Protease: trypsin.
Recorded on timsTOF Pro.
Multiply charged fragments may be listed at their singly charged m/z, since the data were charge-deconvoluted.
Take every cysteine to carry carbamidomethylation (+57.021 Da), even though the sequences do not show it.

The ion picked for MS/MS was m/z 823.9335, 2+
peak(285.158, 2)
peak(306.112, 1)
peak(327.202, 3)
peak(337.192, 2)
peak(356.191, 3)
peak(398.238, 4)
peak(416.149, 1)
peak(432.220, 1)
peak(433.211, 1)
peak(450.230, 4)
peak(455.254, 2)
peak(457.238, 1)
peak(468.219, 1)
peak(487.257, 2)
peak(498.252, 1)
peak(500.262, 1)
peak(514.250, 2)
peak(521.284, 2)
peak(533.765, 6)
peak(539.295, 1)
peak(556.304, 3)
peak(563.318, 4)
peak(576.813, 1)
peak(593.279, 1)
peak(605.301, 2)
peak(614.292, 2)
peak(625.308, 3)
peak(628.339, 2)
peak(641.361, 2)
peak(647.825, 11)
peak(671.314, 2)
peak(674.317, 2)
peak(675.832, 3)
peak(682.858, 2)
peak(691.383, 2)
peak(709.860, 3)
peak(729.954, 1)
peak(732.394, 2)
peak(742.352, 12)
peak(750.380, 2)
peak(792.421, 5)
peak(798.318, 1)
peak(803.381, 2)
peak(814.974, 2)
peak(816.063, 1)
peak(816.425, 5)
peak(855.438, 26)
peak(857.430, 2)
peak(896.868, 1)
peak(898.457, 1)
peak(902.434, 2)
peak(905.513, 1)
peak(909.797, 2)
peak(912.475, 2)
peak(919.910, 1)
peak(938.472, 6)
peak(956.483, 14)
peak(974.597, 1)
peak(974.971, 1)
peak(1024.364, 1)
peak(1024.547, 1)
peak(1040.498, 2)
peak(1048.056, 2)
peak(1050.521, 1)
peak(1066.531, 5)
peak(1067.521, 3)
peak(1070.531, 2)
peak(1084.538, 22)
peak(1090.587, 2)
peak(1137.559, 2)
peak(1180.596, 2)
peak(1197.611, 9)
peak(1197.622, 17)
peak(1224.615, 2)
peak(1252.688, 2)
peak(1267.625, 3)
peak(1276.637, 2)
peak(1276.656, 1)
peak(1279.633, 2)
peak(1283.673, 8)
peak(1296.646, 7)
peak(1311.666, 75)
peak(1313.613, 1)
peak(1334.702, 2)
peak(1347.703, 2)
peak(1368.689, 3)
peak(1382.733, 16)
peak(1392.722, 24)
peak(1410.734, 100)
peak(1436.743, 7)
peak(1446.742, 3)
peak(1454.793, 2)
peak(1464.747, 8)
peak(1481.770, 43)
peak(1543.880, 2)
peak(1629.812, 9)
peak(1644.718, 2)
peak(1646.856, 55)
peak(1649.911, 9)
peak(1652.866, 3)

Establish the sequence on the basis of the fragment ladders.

The precursor, m/z 823.9335 with charge state 2+, has neutral mass 1645.852 Da.

Take water plus a proton (19.018) as the start and read the y series from the C-terminus:
y(n) 450.230: +431.212 = an unresolved gap
y(n) 563.318: +113.088 = L/I
y(n) 691.383: +128.065 = Q
y(n) 792.421: +101.038 = T
y(n) 905.513: +113.092 = L/I
Last y ion to whole peptide (MH+): 741.35 = an unresolved gap

The b series is read from the N-terminus and starts from a proton (1.007):
b(n) 614.292: +613.285 = an unresolved gap
b(n) 671.314: +57.022 = G
b(n) 742.352: +71.038 = A
b(n) 855.438: +113.086 = L/I
b(n) 956.483: +101.045 = T
b(n) 1084.538: +128.055 = Q
b(n) 1197.622: +113.084 = L/I
b(n) 1311.666: +114.044 = N
b(n) 1410.734: +99.068 = V
b(n) 1481.770: +71.036 = A
Last b ion to whole peptide (MH+, less water): 147.08 = F

These steps get as far as [613.285 Da]GALTQLNVAF, leaving the gaps open. L = Leu or Ile.

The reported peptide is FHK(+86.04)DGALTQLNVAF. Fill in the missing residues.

Gap 613.285 -> FHK(+86.04)D (613.286)
The whole peptide comes to 1645.846 Da, against 1645.852 measured.

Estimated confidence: 90%
Ion assignments: internal-NVA at 285.158; internal-LNV at 327.202; internal-QLN at 356.191; internal-LNVA at 398.238; y4-H2O at 432.220; y4-NH3 at 433.211; y4 at 450.230; internal-TQLN at 457.238; b9-H2O++ at 533.765; y5 at 563.318; b4 at 614.292; b11-NH3++ at 647.825; b5 at 671.314; y6 at 691.383; b6 at 742.352; y7 at 792.421; b7 at 855.438; y8 at 905.513; b8-H2O at 938.472; b8 at 956.483; b9-H2O at 1066.531; b9-NH3 at 1067.521; b9 at 1084.538; b10-NH3 at 1180.596; b10 at 1197.622; a11 at 1283.673; b11 at 1311.666; a12 at 1382.733; b12-H2O at 1392.722; b12 at 1410.734; b13-NH3 at 1464.747; b13 at 1481.770; p at 1646.856